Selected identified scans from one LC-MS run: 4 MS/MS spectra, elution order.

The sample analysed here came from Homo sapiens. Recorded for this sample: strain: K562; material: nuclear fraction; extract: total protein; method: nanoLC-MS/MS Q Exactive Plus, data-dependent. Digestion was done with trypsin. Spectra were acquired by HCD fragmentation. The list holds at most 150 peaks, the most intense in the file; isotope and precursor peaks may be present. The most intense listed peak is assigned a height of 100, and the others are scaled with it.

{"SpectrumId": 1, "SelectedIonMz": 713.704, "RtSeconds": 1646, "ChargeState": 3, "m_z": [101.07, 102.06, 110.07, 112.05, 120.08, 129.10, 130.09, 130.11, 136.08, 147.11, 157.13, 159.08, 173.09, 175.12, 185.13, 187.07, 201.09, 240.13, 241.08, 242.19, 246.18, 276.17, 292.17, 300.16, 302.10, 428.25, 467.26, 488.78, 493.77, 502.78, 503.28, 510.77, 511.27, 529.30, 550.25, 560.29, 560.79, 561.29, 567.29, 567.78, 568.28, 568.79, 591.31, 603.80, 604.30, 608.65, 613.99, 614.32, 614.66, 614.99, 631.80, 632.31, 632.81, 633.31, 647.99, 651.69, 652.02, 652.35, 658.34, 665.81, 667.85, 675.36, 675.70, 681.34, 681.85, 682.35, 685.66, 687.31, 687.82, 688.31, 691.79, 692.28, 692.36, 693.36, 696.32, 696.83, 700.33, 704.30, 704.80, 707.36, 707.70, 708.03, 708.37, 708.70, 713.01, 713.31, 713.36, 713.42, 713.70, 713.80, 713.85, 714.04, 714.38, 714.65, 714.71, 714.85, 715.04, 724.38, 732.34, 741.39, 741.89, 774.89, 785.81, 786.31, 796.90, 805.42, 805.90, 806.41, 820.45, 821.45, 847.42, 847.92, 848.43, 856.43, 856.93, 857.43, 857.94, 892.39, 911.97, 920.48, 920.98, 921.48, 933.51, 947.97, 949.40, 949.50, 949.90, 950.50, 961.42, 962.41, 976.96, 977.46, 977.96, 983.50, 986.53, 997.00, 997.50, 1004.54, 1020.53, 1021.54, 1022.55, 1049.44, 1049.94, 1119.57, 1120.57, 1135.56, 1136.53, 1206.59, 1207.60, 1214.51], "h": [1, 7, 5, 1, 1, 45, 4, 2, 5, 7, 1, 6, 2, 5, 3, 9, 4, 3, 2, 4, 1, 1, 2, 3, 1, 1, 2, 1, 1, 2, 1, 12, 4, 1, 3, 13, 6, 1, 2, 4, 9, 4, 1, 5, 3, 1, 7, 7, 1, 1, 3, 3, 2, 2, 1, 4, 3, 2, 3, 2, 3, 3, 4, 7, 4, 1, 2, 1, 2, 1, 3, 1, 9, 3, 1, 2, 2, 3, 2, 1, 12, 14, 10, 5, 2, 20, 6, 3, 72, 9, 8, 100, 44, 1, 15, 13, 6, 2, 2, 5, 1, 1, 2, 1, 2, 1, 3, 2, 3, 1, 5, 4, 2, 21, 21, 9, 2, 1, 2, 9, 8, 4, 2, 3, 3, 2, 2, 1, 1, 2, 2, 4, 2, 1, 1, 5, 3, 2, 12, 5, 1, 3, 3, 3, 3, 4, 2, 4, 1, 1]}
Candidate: DALKTEFKAN(deam)AEKTSGSNVK (confidence 99%)
Matched peaks: 102.06 imm(E), 120.08 imm(F), 129.10 y1-H2O, 130.09 y1-NH3, 130.11 y1-H2O iso1, 147.11 y1, 157.13 internal AL-CO, 159.08 a2, 173.09 internal AE-CO, 185.13 internal AL, 187.07 b2, 201.09 internal AE, 242.19 internal LK, 246.18 y2, 276.17 internal FK, 300.16 b3, 428.25 b4, 467.26 b8++, 493.77 b9-H2O++, 502.78 b9++, 503.28 b9++ iso1, 510.77 y10++, 511.27 y10++ iso1, 529.30 b5, 560.29 b10++, 560.79 b10++ iso1, 561.29 b10++ iso2, 568.28 y11++, 568.79 y11++ iso1, 591.31 y6, 603.80 y12++, 604.30 y12++ iso1, 613.99 y17+++, 614.32 y17+++ iso1, 614.66 y17+++ iso2, 614.99 y17+++ iso3, 658.34 b6, 667.85 y13++, 675.36 y19+++, 675.70 y19+++ iso1, 692.36 y7, 693.36 y7 iso1, 707.70 prec-H2O+++, 708.03 prec-H2O+++ iso1, 708.37 prec-H2O+++ iso2, 708.70 prec-H2O+++ iso3, 713.70 prec+++, 714.04 prec+++ iso1, 714.38 prec+++ iso2, 714.71 prec+++ iso3, 724.38 b13++, 741.39 y14++, 741.89 y14++ iso1, 774.89 b14++, 796.90 y15-H2O++, 805.42 b7, 805.90 y15++, 806.41 y15++ iso1, 820.45 y8, 821.45 y8 iso1, 847.42 y16-H2O++, 847.92 y16-H2O++ iso1, 848.43 y16-H2O++ iso2, 856.43 y16++, 856.93 y16++ iso1, 857.43 y16++ iso2, 857.94 y16++ iso3, 911.97 y17-NH3++, 920.48 y17++, 920.98 y17++ iso1, 921.48 y17++ iso2, 933.51 b8, 949.50 y9, 950.50 y9 iso1, 986.53 b9-H2O, 997.00 b19++, 997.50 b19++ iso1, 1004.54 b9, 1020.53 y10, 1021.54 y10 iso1, 1022.55 y10 iso2, 1119.57 b10, 1120.57 b10 iso1, 1135.56 y11, 1206.59 y12, 1207.60 y12 iso1

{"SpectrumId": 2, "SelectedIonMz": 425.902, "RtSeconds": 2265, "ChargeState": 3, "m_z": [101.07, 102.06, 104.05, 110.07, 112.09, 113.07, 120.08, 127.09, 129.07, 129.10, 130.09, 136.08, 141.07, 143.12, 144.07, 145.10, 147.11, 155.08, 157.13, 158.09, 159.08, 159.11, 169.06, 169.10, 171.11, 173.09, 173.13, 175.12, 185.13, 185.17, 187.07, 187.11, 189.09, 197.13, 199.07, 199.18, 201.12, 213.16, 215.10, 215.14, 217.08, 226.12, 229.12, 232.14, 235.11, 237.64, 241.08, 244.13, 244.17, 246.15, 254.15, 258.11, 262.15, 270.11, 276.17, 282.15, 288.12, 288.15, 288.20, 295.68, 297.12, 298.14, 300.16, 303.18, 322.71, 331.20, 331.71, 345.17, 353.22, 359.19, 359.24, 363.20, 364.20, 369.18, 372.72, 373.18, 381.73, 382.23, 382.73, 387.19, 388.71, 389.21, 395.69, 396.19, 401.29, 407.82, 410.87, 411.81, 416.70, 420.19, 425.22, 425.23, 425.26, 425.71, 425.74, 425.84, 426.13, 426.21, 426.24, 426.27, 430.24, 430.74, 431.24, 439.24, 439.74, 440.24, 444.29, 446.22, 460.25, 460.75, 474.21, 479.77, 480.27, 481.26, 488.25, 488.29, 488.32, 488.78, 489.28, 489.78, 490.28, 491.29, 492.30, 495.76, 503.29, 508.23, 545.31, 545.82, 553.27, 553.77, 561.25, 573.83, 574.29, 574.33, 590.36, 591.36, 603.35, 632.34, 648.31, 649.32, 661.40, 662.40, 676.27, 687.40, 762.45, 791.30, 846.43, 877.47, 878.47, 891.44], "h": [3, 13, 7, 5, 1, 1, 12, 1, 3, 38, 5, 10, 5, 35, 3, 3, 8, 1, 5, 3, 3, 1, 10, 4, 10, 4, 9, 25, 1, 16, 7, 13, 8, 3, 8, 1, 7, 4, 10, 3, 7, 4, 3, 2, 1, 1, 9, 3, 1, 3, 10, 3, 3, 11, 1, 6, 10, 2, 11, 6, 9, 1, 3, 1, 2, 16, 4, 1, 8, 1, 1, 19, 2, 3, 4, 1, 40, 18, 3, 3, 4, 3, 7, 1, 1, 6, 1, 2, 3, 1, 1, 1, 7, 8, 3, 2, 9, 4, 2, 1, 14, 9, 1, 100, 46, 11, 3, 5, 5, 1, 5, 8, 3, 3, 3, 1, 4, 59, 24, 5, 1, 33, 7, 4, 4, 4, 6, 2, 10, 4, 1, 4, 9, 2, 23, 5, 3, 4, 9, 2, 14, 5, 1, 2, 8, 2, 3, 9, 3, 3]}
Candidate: EGLVDTAVKTSR (confidence 99%)
Matched peaks: 102.06 a1, 112.09 imm(R-NH3), 143.12 internal GL-CO, 145.10 internal TA-CO, 155.08 internal TA-H2O, 158.09 y1-NH3, 159.08 a2, 169.06 b2-H2O, 171.11 internal GL, 173.09 internal TA, 175.12 y1, 185.17 internal LV-CO, 187.07 b2, 187.11 internal VD-CO, 189.09 internal TS, 199.07 internal DT-H2O, 213.16 internal LV, 215.10 internal VD, 217.08 internal DT, 237.64 y4-NH3++, 246.15 y4++, 262.15 y2, 270.11 internal DTA-H2O, 282.15 b3-H2O, 288.12 internal DTA, 295.68 y5++, 300.16 b3, 331.20 y6++, 331.71 y6++ iso1, 363.20 y3, 364.20 y3 iso1, 372.72 y7-H2O++, 381.73 y7++, 382.23 y7++ iso1, 382.73 y7++ iso2, 387.19 internal VDTA, 430.24 y8-H2O++, 430.74 y8-H2O++ iso1, 431.24 y8-H2O++ iso2, 439.24 y8++, 439.74 y8++ iso1, 440.24 y8++ iso2, 479.77 y9-H2O++, 480.27 y9-H2O++ iso1, 488.78 y9++, 489.28 y9++ iso1, 489.78 y9++ iso2, 490.28 y9++ iso3, 491.29 y4, 492.30 y4 iso1, 545.31 y10++, 545.82 y10++ iso1, 573.83 y11++, 574.33 y11++ iso1, 590.36 y5, 591.36 y5 iso1, 661.40 y6, 662.40 y6 iso1, 762.45 y7, 877.47 y8, 878.47 y8 iso1

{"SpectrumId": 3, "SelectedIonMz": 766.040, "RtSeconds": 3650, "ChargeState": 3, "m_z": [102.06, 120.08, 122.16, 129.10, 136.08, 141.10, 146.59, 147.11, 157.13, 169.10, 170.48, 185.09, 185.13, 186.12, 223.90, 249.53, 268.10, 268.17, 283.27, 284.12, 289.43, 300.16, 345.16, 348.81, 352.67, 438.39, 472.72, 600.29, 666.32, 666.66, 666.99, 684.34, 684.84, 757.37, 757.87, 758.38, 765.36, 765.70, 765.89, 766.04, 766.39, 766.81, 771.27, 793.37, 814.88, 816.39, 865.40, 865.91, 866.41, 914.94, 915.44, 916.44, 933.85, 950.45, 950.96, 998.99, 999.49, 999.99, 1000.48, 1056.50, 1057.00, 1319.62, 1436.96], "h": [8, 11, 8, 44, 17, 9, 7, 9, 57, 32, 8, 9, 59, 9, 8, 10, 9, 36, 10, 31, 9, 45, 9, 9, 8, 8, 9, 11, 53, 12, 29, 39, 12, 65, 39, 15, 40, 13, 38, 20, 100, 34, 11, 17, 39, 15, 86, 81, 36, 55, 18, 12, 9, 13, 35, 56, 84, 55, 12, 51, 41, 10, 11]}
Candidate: LADPAVTDFPAGKGYPC(cam)KTC(cam)K (confidence 90%)
Matched peaks: 120.08 imm(F), 129.10 y1-H2O, 136.08 imm(Y), 141.10 internal PA-CO, 147.11 y1, 157.13 a2, 169.10 internal PA, 185.13 b2, 186.12 internal GK, 268.17 internal PAV, 284.12 internal ADP, 300.16 b3, 666.32 y18+++, 666.66 y18+++ iso1, 757.37 y13++, 757.87 y13++ iso1, 766.04 prec+++, 793.37 y6, 814.88 y14++, 865.40 y15++, 865.91 y15++ iso1, 866.41 y15++ iso2, 914.94 y16++, 915.44 y16++ iso1, 950.45 y17++, 998.99 y18++, 999.49 y18++ iso1, 999.99 y18++ iso2, 1056.50 y19++, 1057.00 y19++ iso1

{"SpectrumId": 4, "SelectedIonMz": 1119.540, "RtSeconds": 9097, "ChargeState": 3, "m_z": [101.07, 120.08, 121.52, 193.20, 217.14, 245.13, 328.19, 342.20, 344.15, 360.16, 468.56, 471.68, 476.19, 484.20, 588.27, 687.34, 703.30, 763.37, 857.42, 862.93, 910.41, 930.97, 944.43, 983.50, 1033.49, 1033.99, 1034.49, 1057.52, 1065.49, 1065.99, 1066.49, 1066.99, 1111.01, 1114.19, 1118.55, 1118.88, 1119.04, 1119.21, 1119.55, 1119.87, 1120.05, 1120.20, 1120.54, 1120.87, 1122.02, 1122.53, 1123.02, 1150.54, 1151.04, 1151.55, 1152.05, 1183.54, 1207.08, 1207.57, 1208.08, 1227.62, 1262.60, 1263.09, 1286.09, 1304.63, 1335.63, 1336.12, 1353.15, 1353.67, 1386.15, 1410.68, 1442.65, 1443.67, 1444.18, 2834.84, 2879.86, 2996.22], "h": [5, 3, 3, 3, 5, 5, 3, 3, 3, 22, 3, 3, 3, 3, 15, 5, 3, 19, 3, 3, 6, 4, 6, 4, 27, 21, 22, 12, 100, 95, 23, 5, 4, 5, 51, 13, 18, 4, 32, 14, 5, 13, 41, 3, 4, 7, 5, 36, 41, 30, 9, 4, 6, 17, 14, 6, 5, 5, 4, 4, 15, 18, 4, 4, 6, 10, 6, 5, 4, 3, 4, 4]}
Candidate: LMDLDVEQLGIPEQEYSC(cam)VVKM(ox)PSGEFAR (confidence 90%)
Matched peaks: 101.07 imm(Q), 120.08 imm(F), 217.14 a2, 245.13 b2, 328.19 internal LDV, 344.15 internal DLD, 360.16 b3, 484.20 internal PEQE, 588.27 b5, 687.34 b6, 763.37 y7, 910.41 y8, 944.43 b8, 1033.49 y18-CH4SO++, 1033.99 y18-CH4SO++ iso1, 1034.49 y18-CH4SO++ iso2, 1057.52 b9, 1065.49 y18++, 1065.99 y18++ iso1, 1066.49 y18++ iso2, 1066.99 y18++ iso3, 1122.02 y19++, 1122.53 y19++ iso1, 1123.02 y19++ iso2, 1150.54 y20++, 1151.04 y20++ iso1, 1151.55 y20++ iso2, 1152.05 y20++ iso3, 1207.08 y21++, 1207.57 y21++ iso1, 1208.08 y21++ iso2, 1227.62 b11, 1262.60 y22-NH3++, 1263.09 y22-NH3++ iso1, 1335.63 y23++, 1336.12 y23++ iso1